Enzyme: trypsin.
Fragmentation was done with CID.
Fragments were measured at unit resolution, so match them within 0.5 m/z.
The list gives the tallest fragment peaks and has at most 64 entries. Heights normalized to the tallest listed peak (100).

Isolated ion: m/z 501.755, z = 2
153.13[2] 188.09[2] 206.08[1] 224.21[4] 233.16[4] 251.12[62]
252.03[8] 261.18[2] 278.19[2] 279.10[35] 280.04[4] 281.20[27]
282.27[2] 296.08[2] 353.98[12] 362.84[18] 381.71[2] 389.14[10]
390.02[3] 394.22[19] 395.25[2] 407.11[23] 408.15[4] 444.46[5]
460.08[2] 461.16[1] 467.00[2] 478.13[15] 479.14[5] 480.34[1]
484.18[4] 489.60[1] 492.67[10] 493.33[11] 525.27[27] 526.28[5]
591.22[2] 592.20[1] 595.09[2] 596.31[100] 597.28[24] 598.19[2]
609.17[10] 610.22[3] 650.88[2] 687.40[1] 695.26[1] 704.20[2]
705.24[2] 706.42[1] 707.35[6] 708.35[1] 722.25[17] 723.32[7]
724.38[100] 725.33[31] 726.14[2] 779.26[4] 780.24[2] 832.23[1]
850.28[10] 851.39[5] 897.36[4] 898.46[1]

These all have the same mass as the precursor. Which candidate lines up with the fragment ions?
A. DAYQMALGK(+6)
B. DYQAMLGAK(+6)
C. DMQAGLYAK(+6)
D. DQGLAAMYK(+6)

Pick B, DYQAMLGAK(+6). The b and y ion matches total 7 for A, 16 for B, 7 for C and 4 for D.

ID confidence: 99%
Labelled peaks: [(153.13, "y1"), (224.21, "y2"), (251.12, "a2"), (279.10, "b2"), (281.20, "y3"), (362.84, "y7(2+)"), (389.14, "b3-18"), (394.22, "y4"), (395.25, "y4+i"), (407.11, "b3"), (408.15, "b3+i"), (460.08, "b4-18"), (478.13, "b4"), (479.14, "b4+i"), (492.67, "precursor-18(2+)"), (525.27, "y5"), (526.28, "y5+i"), (596.31, "y6"), (597.28, "y6+i"), (609.17, "b5"), (610.22, "b5+i"), (704.20, "b6-18"), (707.35, "y7-17"), (708.35, "y7-17+i"), (722.25, "b6"), (723.32, "b6+i"), (724.38, "y7"), (725.33, "y7+i"), (779.26, "b7"), (780.24, "b7+i"), (850.28, "b8"), (851.39, "b8+i")]